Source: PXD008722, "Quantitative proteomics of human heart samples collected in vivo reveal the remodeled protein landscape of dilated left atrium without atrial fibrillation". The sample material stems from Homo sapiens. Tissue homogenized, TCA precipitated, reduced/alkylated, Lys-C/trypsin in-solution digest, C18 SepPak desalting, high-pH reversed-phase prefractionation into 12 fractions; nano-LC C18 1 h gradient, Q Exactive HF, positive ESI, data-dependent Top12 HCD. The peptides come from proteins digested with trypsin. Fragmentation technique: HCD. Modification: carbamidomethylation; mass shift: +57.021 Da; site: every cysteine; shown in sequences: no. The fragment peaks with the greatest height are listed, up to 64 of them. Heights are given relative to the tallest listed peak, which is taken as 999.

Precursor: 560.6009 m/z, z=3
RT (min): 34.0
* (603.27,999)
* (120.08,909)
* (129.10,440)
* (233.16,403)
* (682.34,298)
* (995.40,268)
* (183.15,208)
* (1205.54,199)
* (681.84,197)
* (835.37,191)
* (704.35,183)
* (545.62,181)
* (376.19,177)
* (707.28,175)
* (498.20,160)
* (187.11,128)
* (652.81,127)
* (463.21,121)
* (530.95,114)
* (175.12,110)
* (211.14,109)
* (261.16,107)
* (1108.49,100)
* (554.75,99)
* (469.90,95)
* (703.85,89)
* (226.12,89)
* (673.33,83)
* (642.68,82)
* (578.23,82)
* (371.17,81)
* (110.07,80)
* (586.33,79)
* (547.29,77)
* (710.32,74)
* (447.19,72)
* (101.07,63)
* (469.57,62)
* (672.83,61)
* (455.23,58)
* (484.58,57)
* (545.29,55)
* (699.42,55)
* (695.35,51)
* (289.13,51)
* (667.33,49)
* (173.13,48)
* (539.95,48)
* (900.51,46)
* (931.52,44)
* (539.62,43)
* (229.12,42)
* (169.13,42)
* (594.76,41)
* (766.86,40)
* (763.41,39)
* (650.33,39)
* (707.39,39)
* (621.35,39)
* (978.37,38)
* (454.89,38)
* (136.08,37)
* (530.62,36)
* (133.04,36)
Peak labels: {"y1 +R": 175.12, "y3 +CQ": 463.21, "y4 +D": 578.23, "y5 +E": 707.28, "y6 +K": 835.37, "y7 +C": 995.40, "y7^2": 498.20, "y8 +L": 1108.49, "y8^2": 554.75, "y9 +P": 1205.54, "y9^2": 603.27, "y10^2 +V": 652.81, "y11^2 +D": 710.32, "y12^2 +L": 766.86, "b2 +FL": 261.16, "b3 +D": 376.19, "y7-NH3": 978.37, "y9-NH3^2": 594.76, "a2": 233.16, "internal-PL-CO": 183.15, "internal-PL": 211.14, "internal-LD": 229.12, "internal-CK": 289.13, "internal-PLC": 371.17, "immonium Q": 101.07, "immonium F": 120.08, "immonium C(cam)": 133.04}
Hits:
1. FLDVPLCKEDCQR [99%]
PTMs: only the fixed ones; Chemical formula: C71H114N20O23S2; Theoretical neutral mass: 1678.7807 Da; Error: +0.1 ppm; Share of listed intensity explained: 60%; Measured neutral mass: 1678.781 Da; Order not shown by the fragments: C11-Q12